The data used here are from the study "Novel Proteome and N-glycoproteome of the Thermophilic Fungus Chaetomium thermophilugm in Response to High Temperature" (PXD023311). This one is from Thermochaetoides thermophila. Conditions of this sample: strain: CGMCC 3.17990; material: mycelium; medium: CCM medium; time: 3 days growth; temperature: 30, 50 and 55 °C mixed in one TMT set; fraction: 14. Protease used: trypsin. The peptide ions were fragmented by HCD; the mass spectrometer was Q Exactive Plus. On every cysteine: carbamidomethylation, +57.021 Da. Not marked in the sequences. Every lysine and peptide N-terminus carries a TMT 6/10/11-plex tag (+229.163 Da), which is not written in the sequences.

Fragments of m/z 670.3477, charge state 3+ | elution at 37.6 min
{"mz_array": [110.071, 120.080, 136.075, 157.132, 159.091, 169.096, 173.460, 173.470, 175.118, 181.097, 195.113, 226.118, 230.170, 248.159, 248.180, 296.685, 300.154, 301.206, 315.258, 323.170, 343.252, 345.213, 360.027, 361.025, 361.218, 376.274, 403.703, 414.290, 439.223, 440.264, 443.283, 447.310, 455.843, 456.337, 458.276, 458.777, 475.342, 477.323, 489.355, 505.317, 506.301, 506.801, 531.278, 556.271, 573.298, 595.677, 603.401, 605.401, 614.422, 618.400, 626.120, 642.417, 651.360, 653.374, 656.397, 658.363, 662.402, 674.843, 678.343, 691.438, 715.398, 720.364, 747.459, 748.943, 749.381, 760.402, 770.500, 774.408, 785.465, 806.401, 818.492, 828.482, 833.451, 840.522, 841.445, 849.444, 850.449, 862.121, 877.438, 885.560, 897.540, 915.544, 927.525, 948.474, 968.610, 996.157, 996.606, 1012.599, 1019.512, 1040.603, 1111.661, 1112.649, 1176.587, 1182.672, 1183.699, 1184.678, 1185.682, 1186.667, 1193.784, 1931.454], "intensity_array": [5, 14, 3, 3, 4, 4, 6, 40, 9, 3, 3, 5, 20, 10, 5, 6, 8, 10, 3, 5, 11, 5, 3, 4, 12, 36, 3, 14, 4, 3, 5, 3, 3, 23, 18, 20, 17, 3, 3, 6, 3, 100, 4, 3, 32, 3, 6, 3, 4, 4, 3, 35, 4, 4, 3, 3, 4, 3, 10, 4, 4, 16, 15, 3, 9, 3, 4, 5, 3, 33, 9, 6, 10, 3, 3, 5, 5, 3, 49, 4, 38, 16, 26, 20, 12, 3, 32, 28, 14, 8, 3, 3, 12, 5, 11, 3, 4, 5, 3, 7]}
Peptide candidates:
1) DWFAGAIADLFPDVSR (0.99)
PTMs: only the fixed ones | Precursor error: -2.2 ppm | Backbone bonds with an ion: 12 of 15 | Neutral mass: 2008.021 Da
Annotation:
- y1, 175.118
- y3, 361.218
- y5, 573.298
- y6, 720.364
- y7, 833.451
- y8, 948.474
- y9, 1019.512
- b2, 531.278
- b3, 678.343
- b4, 749.381
- b5, 806.401
- b6, 877.438
- b9, 1176.587
- y5-NH3, 556.271
- a6, 849.444
- internal-IAD, 300.154
- imm F, 120.080
- imm W, 159.091
- intact tag, 230.170
- a6 13C, 850.449
Likely co-fragmented peptide: IIWPTGVPPAGSQVK, charge 3, m/z 670.07; its peaks: y1 376.274, b2 456.337, y2 475.342, y3 603.401, b3 642.417, y5 747.459, y6 818.492, b6 897.540, y7 915.544, b7 996.606, y8 1012.599, y9 1111.661